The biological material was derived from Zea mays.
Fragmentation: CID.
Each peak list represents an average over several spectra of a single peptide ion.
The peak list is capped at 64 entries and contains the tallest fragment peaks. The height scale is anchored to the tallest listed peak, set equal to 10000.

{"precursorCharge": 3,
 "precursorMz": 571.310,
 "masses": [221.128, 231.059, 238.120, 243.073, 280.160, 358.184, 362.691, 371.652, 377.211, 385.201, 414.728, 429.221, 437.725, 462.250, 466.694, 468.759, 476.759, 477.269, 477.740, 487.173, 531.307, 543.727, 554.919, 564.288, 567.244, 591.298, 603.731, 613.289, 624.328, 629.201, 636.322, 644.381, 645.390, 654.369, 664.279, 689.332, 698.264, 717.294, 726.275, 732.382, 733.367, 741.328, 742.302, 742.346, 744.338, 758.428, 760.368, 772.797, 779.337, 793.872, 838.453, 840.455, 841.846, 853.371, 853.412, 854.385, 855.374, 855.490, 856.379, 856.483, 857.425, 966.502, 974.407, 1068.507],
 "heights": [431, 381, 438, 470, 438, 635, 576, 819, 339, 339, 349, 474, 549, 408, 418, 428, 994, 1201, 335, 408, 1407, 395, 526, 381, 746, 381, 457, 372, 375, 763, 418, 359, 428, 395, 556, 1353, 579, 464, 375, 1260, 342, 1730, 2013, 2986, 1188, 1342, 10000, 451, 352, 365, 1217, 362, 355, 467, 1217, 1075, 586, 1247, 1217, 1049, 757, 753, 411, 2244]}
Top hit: TFVHFGAPPNILVDGK
Confidence: 90%
Molecular formula: C81H122N20O21
Explained intensity: 52%
Bonds covered: 7 of 15
Order not fixed by the main ion series: T1-F2, V3-G6, L12-K16
Peak labels:
b7 760.368
b7-H2O 742.346
b10 1068.507
y5 531.307
b6 689.332
y7 758.428
y14²⁺ 732.382
y8 855.490
y8-NH3 838.453
y9²⁺ isotope 477.269
y8 isotope 856.483
y9²⁺ 476.759
b8 857.425
b8²⁺ 429.221
a2 221.128
b11²⁺ 591.298
y6 644.381
LVDG internal 385.201
b9²⁺ 477.740